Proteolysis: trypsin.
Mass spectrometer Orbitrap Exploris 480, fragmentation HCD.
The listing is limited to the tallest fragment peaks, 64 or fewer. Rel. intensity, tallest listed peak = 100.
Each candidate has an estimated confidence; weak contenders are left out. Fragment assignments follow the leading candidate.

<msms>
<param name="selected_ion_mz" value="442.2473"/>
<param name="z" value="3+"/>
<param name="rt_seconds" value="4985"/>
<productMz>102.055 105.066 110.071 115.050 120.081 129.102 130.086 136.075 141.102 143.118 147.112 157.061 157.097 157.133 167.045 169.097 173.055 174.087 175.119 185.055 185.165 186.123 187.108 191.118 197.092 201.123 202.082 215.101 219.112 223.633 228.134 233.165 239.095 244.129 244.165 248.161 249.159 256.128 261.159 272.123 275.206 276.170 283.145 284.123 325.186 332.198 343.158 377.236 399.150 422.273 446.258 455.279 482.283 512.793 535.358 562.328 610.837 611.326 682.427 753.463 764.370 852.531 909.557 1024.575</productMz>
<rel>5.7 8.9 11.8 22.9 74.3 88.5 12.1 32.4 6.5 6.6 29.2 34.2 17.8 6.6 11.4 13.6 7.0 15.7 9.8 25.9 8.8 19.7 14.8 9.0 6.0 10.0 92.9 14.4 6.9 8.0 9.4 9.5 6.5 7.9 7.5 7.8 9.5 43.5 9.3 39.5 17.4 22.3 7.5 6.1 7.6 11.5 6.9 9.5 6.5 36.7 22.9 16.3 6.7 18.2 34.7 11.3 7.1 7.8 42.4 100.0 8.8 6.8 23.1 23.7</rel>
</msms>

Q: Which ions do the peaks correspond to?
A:
- y1 +K, 147.11
- y2 +K, 275.21
- y3 +F, 422.27
- y4 +L, 535.36
- y5 +F, 682.43
- y6 +A, 753.46
- y6^2, 377.24
- y7 +V, 852.53
- y8 +G, 909.56
- y8^2, 455.28
- y9 +D, 1024.58
- y9^2, 512.79
- y10^2 +V, 562.33
- b2 +SN, 202.08
- y1-H2O, 129.10
- y1-NH3, 130.09
- y11-NH3^2, 610.84
- b2-NH3, 185.06
- b3-NH3, 284.12
- b4-NH3, 399.15
- a2, 174.09
- internal GV, 157.10
- internal DG, 173.06
- internal VD-CO, 187.11
- internal AF-CO, 191.12
- internal VD, 215.10
- internal AF, 219.11
- internal GVA, 228.13
- internal FL-CO, 233.17
- internal FL, 261.16
- internal VDG, 272.12
- internal FK, 276.17
- internal AFL, 332.20
- internal DGVA, 343.16
- imm F, 120.08

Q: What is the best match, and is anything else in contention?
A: SNVDGVAFLFKK (prob. 99%)

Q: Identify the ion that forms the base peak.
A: m/z 753.463, ion y6, the last 6 residues (AFLFKK), charge 1+.